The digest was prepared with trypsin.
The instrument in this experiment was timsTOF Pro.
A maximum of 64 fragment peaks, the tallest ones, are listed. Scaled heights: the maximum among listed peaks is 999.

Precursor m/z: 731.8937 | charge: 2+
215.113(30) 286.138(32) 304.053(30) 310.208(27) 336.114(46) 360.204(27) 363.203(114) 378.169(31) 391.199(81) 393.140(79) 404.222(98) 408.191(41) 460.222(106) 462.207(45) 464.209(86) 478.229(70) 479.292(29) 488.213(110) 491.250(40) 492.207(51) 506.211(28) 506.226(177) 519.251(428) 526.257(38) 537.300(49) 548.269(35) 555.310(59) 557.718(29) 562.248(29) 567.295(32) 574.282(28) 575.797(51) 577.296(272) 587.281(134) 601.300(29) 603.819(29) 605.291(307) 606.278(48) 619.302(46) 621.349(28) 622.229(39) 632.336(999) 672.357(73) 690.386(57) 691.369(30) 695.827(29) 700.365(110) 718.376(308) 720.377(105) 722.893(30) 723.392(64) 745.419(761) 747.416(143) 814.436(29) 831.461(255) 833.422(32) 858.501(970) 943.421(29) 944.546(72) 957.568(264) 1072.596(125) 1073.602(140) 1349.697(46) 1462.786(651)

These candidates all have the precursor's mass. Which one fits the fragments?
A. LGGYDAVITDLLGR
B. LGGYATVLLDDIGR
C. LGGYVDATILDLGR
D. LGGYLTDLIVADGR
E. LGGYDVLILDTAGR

Choose E, LGGYDVLILDTAGR.

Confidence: strong
Fragment annotation: 632.336 [y6] | 858.501 [y8] | 745.419 [y7] | 1462.786 [precursor] | 519.251 [y5] | 718.376 [b7] | 605.291 [b6] | 577.296 [a6] | 957.568 [y9] | 831.461 [b8] | 506.226 [b5] | 1073.602 [y10 iso1] | 587.281 [b6-H2O] | 1072.596 [y10] | 363.203 [a4] | 488.213 [b5-H2O] | 700.365 [b7-H2O] | 404.222 [y4] | 391.199 [b4] | 393.140 [int(GGYD)] | 944.546 [b9] | 478.229 [a5] | 723.392 [precursor-NH3++] | 690.386 [a7] | 1349.697 [y13] | 491.250 [int(YDVL)] | 215.113 [y2-NH3] | 722.893 [precursor-H2O++] | 479.292 [y9++]